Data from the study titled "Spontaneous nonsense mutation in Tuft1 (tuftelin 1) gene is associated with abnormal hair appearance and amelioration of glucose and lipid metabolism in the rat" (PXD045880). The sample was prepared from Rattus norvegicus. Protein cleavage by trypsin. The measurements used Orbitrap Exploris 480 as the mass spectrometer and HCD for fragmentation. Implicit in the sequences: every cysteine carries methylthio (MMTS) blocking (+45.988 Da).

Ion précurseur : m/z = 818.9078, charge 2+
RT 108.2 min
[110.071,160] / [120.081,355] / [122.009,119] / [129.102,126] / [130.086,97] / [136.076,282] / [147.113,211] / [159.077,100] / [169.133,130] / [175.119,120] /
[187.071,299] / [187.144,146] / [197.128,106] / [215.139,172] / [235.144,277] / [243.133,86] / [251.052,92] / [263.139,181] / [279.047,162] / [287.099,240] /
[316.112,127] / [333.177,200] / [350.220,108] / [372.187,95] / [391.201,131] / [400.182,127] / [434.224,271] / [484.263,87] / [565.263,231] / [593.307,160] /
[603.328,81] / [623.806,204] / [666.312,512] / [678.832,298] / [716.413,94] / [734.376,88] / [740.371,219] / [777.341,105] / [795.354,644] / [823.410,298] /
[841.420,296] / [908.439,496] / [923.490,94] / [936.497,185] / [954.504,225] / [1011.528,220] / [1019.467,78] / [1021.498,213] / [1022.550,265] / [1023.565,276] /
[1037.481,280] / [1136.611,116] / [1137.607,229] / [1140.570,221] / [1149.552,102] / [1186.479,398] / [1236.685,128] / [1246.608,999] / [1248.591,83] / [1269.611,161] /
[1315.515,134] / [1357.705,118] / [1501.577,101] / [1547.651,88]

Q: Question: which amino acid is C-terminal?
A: R (arginine).

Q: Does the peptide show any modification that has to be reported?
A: None.

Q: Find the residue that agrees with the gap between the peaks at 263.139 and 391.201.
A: The spacing of 128.062 matches glutamine (Q), whose residue mass is 128.059.

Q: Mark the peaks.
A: {"175.12": "y1", "603.33": "y4", "716.41": "y5", "1021.50": "y8", "1149.55": "y9", "1246.61": "y10", "623.81": "y10++", "263.14": "b2", "391.20": "b3", "678.83": "y11-H2O++", "235.14": "a2", "136.08": "Imm-Y"}

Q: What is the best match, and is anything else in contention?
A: YVQPQGCVLEWIR
Posterior probability: 0.99

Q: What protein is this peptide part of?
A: Putative phospholipase B-like 2 (Plbd2, Q4QQW8), residues 332 to 344; number of other genes with the same peptide: 2.

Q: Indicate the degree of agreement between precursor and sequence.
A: The calculated m/z equals 818.9024; accordingly, the error equals +6.7 ppm.

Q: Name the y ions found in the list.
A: y1, y4, y5, y8, y9 and y10.